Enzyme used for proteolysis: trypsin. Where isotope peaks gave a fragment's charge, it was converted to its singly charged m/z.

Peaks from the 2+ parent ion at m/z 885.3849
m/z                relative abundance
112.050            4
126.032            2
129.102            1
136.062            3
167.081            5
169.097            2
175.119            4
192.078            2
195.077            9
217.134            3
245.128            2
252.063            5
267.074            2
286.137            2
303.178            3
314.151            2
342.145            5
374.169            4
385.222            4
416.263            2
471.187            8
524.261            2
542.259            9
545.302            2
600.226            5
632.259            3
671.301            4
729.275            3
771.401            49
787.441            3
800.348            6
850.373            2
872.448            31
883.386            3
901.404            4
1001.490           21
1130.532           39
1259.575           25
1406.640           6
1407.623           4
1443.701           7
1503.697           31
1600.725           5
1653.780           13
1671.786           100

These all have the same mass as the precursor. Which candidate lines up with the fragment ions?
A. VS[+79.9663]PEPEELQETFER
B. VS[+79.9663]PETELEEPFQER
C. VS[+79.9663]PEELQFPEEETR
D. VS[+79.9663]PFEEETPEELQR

Select D (VS[+79.9663]PFEEETPEELQR). The b and y ions that match come to 4 for A, 5 for B, 4 for C and 12 for D.

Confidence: secure, 99%
Peak labels:
175.12,y1
303.18,y2
416.26,y3
545.30,y4
771.40,y6
872.45,y7
1001.49,y8
1130.53,y9
1259.58,y10
1406.64,y11
1503.70,y12
267.07,b2
169.10,b2-98
542.26,b5-98
671.30,b6-98
800.35,b7-98
217.13,internal PF-28
245.13,internal PF
374.17,internal PFE
632.26,internal PFEEE